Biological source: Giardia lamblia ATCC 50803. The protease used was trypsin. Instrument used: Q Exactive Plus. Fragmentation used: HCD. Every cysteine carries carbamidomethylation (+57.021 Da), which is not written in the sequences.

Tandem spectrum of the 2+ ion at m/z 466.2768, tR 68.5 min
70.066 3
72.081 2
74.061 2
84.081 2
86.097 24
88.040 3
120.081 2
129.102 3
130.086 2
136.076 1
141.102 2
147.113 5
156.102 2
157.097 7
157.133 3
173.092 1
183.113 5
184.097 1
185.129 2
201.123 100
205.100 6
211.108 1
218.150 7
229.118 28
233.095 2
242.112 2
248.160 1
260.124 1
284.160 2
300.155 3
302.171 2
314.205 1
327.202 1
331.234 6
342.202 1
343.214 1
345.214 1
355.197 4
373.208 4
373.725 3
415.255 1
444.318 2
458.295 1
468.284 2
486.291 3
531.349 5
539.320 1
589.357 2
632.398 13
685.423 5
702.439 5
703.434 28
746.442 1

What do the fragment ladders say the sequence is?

With a charge of 2+, the precursor at m/z 466.2768 amounts to 930.539 Da as a neutral molecule.

Start at 19.018 (water plus a proton) and follow the y series from the C-terminus:
y1 147.113: +128.095 = K
y2 218.150: +71.037 = A
y3 331.234: +113.084 = L/I
y4 444.318: +113.084 = L/I
y5 531.349: +87.031 = S
y6 632.398: +101.049 = T
y7 703.434: +71.036 = A
MH+ minus the last y ion: 228.11 = a mass that would fit D + L/I, or E + V, or M + P

Start at 1.007 (a proton) and follow the b series from the N-terminus:
b2 229.118: +228.111 = a mass that would fit D + L/I, or E + V, or M + P
b3 300.155: +71.037 = A

These steps get as far as <228.111>ATSLLAK, leaving the gaps open. Each L may be isoleucine.

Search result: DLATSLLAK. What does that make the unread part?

DL weighs 228.111, for the gap of 228.111.
The whole peptide comes to 930.539 Da, against 930.539 measured.

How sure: 99%
Marked peaks:
74.061	immonium T
84.081	immonium K-NH3
86.097	immonium L/I
88.040	a1
129.102	y1-H2O
130.086	y1-NH3
147.113	y1
157.133	internal LA-CO
173.092	internal AT
185.129	internal LA
201.123	a2
211.108	b2-H2O
218.150	y2
229.118	b2
242.112	internal ATS-H2O
260.124	internal ATS
284.160	internal TSL-H2O
300.155	b3
302.171	internal TSL
314.205	y3-NH3
331.234	y3
343.214	y7-H2O^2+
373.208	internal LATS
415.255	internal TSLL
444.318	y4
531.349	y5
632.398	y6
685.423	y7-H2O
703.434	y7